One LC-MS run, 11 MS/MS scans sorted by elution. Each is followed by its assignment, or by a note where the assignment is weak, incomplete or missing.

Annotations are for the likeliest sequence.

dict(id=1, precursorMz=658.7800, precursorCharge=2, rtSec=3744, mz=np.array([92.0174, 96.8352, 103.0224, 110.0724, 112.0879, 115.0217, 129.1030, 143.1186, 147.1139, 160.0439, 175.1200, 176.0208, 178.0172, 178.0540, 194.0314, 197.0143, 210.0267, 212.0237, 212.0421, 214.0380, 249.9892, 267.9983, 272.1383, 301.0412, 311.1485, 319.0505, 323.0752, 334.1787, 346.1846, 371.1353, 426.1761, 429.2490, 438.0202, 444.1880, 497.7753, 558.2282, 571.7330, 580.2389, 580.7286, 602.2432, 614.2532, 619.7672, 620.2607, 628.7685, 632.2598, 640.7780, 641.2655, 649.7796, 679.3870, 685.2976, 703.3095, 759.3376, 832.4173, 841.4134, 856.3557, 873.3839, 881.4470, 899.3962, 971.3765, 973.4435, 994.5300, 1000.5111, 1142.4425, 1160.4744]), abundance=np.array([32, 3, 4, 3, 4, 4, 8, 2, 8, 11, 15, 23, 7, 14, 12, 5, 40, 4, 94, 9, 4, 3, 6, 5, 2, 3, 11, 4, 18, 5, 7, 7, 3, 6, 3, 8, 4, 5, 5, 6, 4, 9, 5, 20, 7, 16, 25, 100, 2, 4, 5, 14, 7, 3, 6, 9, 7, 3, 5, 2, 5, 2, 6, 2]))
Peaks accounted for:
  112.0879 Imm-R-NH3
  175.1200 y1
  272.1383 y2-NH3
  334.1787 b3
  346.1846 y3
  429.2490 b4-H2O
  444.1880 y4-NH3
  558.2282 y5-NH3
  602.2432 y11^2
  614.2532 b5
  649.7796 precursor-H2O^2
  685.2976 b6
  703.3095 y7
  856.3557 b8
  971.3765 b9
  1142.4425 b11
Putative peptide: IYGIEAGNDGNR and a calcium ion in place of two protons (+37.947 Da), position not fixed by the fragments
Probability: 90%

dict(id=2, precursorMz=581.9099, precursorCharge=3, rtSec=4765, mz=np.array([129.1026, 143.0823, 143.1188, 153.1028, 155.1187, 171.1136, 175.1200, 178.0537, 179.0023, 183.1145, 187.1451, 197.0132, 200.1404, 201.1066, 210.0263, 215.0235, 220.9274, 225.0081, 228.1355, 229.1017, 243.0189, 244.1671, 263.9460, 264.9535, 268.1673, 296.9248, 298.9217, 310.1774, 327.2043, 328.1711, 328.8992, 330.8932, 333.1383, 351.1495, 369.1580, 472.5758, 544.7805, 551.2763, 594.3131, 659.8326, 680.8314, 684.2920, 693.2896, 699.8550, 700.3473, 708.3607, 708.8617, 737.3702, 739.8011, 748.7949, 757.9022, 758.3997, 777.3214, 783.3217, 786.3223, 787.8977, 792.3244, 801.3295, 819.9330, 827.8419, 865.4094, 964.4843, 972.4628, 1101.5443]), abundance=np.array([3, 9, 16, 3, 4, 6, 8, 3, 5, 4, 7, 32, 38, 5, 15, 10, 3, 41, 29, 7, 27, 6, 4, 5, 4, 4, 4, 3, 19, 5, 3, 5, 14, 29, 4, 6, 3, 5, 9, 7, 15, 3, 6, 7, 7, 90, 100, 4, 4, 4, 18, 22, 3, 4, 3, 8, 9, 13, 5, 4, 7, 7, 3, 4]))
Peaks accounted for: no assignments
Putative peptide: none found

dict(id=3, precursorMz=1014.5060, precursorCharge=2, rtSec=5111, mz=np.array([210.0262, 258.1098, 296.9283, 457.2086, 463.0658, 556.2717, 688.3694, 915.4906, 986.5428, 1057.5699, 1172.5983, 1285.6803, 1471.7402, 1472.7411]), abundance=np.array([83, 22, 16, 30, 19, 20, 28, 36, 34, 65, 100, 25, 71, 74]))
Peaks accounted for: no assignments
Putative peptide: no confident match

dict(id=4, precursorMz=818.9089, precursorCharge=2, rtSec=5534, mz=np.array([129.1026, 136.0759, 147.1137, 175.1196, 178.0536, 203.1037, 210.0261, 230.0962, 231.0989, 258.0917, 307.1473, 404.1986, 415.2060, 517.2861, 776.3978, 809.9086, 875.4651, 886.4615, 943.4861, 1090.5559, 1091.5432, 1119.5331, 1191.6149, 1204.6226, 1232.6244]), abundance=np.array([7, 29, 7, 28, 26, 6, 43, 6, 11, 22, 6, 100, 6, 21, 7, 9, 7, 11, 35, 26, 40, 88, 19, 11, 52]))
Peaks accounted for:
  129.1026 y1-H2O
  147.1137 y1
  203.1037 internal TE-CO
  230.0962 internal PC[+57.0215]-CO
  231.0989 internal TE
  258.0917 internal PC[+57.0215]
  307.1473 y2
  404.1986 y3
  517.2861 y4
  776.3978 b6
  875.4651 b7
  1091.5432 a9
  1119.5331 b9
  1204.6226 a10
  1232.6244 b10
Putative peptide: RITEFEVEDLPC[+57.0215]K at M+1
Probability: 99%
Monoisotopic mass: 1634.7974 Da

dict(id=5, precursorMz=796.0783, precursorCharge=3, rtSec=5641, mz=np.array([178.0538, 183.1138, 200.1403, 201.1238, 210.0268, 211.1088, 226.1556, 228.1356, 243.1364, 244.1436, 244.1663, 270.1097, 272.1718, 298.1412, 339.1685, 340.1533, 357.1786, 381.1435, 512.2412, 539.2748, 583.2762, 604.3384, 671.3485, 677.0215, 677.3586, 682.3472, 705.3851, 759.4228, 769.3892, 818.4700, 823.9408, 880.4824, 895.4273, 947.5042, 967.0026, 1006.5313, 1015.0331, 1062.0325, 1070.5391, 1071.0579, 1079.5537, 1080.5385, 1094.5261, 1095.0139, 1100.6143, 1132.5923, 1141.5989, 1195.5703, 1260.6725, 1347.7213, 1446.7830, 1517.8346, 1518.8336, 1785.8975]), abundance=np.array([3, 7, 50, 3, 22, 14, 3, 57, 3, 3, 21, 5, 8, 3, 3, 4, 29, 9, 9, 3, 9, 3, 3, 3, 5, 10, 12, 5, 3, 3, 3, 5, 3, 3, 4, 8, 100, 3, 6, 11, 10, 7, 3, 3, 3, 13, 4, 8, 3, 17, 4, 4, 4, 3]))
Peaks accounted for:
  200.1403 a2
  211.1088 b2-NH3
  226.1556 y2-H2O
  228.1356 b2
  243.1364 y5-H2O^2
  244.1663 y2
  270.1097 internal PGD
  339.1685 b3-H2O
  340.1533 b3-NH3
  357.1786 b3
  512.2412 internal PGDLE
  583.2762 internal PGDLEA
  604.3384 y6
  677.0215 y20^3
  677.3586 y20^3 13C
  705.3851 y7
  759.4228 y15^2
  818.4700 y8
  823.9408 y16^2
  880.4824 y17^2
  947.5042 y9
  1006.5313 y20-NH3^2
  1015.0331 y20^2
  1070.5391 y21-H2O^2
  1071.0579 y21-NH3^2
  1079.5537 y21^2
  1132.5923 y11
  1260.6725 y12
  1347.7213 y13
  1446.7830 y14
  1517.8346 y15
  1518.8336 y15 13C
Putative peptide: NLEPGDLEAVSKNAELTTTSAPK at M+1
Probability: 99%
Monoisotopic mass: 2384.2071 Da

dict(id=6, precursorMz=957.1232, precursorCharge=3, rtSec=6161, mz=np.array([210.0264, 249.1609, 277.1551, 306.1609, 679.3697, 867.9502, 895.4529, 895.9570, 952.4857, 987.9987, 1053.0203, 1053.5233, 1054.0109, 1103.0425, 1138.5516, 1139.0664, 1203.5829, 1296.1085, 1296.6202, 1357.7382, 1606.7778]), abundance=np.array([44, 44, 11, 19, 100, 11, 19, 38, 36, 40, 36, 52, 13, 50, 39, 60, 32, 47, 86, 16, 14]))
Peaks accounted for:
  249.1609 a2
  277.1551 b2
  679.3697 y12^2
  895.4529 y16^2
  895.9570 y16^2 13C
  952.4857 y17^2
  987.9987 y18^2
  1103.0425 y20^2
  1138.5516 y21^2
  1296.1085 y24^2
  1296.6202 y24^2 13C
  1357.7382 y12
Putative peptide: LYGEEATEANGPYDPARDSTTMPLIR at M+2
Probability: 90%
Monoisotopic mass: 2866.3443 Da

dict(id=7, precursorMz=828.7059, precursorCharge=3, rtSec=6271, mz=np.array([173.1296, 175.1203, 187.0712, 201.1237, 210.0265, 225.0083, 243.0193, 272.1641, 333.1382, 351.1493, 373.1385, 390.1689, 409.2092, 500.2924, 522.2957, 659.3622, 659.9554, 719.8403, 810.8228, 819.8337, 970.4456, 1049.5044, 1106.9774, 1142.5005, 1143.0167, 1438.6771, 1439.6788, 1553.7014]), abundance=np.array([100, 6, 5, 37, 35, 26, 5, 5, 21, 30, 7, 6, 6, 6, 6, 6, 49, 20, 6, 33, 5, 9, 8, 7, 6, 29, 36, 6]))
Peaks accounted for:
  173.1296 a2
  187.0712 internal GE
  201.1237 b2
  272.1641 b3
  373.1385 internal ENE
  390.1689 internal PYE
  409.2092 y3
  522.2957 y4
  659.3622 y5
  719.8403 y11^2
  1049.5044 y8
  1142.5005 b11
  1438.6771 y11
  1439.6788 y11 13C
Putative peptide: SIAGENEETNPYEFQDHLFDK at M+1
Probability: 55%
Other candidates: SIAGENEETN[+0.9840]PYEFQDHLFDK, 25%; SIAGEN[+0.9840]EETNPYEFQDHLFDK, 5%
The 1 Da shift has two readings: isotope or deamidation.

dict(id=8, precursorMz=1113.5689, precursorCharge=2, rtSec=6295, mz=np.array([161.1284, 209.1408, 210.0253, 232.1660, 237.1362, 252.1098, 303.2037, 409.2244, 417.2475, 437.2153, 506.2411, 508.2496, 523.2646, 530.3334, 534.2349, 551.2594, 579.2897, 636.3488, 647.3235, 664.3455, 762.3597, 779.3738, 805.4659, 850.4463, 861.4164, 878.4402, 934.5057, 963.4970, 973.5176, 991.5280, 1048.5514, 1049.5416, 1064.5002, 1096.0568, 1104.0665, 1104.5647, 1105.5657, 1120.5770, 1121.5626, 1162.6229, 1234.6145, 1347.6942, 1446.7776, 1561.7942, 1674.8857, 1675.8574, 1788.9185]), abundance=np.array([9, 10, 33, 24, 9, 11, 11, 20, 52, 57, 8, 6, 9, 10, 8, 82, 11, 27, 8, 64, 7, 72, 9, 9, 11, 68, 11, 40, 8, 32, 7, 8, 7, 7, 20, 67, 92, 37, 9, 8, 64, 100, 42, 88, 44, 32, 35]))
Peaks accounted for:
  209.1408 a2
  237.1362 b2
  437.2153 b4
  508.2496 b5
  579.2897 b6
  850.4463 y16-H2O^2
  1049.5416 b10
  1104.0665 precursor-H2O^2
  1104.5647 precursor-H2O^2 13C
  1162.6229 b11
  1788.9185 y17
Putative peptide: HVAEAATQQLLLQSGDVDMAK at M+1
Probability: 40%

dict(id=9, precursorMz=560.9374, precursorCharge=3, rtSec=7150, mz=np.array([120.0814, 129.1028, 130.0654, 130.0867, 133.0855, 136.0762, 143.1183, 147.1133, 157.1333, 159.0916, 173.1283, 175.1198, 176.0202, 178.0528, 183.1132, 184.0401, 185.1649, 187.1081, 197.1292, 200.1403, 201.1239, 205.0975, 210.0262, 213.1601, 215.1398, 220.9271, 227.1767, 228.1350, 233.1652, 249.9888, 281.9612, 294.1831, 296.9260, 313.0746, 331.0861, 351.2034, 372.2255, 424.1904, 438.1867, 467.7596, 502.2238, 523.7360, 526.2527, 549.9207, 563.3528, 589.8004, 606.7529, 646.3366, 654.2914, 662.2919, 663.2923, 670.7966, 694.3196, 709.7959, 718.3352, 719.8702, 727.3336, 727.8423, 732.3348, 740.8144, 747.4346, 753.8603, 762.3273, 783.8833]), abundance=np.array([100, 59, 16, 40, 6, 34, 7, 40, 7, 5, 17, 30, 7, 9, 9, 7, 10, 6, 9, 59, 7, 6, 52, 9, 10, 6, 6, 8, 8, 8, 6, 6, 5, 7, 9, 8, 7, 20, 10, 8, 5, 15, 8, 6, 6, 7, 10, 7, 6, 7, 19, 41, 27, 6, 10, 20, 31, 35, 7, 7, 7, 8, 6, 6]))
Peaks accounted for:
  120.0814 Imm-F
  129.1028 y1-H2O
  130.0867 y1-NH3
  136.0762 Imm-Y
  147.1133 y1
  200.1403 a2
  228.1350 b2
  294.1831 y2
  351.2034 y3
  563.3528 y5
  670.7966 y12^2
  718.3352 y13-H2O^2
  727.3336 y13^2
  783.8833 y14^2
Putative peptide: NLIGFYEAGDIVGFK and a calcium ion in place of two protons (+37.947 Da), position not fixed by the fragments
Probability: 90%

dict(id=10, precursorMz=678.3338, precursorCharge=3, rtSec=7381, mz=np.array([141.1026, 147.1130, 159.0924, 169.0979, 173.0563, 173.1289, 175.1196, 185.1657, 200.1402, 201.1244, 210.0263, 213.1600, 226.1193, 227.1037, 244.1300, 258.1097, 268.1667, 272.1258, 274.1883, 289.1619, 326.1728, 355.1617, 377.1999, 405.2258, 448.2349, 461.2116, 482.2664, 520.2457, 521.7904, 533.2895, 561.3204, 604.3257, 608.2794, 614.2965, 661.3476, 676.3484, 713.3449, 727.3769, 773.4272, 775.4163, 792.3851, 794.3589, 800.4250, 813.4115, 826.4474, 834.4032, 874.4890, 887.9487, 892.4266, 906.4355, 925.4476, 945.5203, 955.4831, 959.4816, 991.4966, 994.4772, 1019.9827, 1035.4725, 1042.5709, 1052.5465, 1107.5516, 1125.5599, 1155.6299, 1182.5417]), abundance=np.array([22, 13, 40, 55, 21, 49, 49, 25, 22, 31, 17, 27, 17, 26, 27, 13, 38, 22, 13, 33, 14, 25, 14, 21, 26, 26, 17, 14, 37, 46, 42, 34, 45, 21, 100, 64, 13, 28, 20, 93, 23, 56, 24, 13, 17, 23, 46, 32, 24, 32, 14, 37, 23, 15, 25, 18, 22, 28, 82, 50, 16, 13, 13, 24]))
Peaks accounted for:
  159.0924 Imm-W
  175.1196 y1
  258.1097 b3
  289.1619 y2
  355.1617 b4
  461.2116 y4
  608.2794 y5
  794.3589 y6
  887.9487 y15^2
  925.4476 b9
  994.4772 y8
  1107.5516 y9
  1125.5599 b11
Putative peptide: AGEPADRDLLSIWFGDNR at M+1
Probability: 99%
Monoisotopic mass: 2030.9810 Da

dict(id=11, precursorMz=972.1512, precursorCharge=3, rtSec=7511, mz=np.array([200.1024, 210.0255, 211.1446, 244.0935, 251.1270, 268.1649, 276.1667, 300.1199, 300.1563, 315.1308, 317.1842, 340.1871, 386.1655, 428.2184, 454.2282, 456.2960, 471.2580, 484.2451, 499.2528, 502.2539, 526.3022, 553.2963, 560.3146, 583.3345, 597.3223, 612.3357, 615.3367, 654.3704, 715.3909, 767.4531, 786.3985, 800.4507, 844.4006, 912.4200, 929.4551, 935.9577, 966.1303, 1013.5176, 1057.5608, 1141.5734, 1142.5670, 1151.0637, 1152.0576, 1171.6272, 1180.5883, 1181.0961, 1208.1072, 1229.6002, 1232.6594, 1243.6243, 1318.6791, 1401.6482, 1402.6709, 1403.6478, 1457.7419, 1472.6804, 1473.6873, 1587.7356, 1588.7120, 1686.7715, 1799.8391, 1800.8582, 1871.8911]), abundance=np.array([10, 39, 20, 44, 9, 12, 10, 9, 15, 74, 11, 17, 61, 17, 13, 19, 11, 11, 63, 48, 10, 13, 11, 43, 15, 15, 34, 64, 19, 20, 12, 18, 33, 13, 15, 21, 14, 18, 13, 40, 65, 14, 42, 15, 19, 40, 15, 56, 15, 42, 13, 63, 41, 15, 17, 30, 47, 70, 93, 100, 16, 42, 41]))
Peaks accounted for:
  244.0935 internal DAG
  276.1667 y2
  300.1563 b3
  315.1308 internal ADQ
  386.1655 internal ADQA
  428.2184 b4
  471.2580 a5
  499.2528 b5
  526.3022 y4
  583.3345 y5
  612.3357 b6
  654.3704 y6
  767.4531 y7
  912.4200 b9-NH3
  929.4551 b9
  935.9577 y18^2
  1013.5176 y9
  1142.5670 y10
  1151.0637 y22^2
  1229.6002 y11
  1401.6482 y13
  1472.6804 y14
  1473.6873 y14 13C
  1587.7356 y15
  1686.7715 y16
  1799.8391 y17
Putative peptide: IADQAITDTLAIVDAGDSEMDIAGHLTR at M+2
Probability: 99%
Monoisotopic mass: 2911.4233 Da

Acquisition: Proteolysis: trypsin. Recorded on Q Exactive.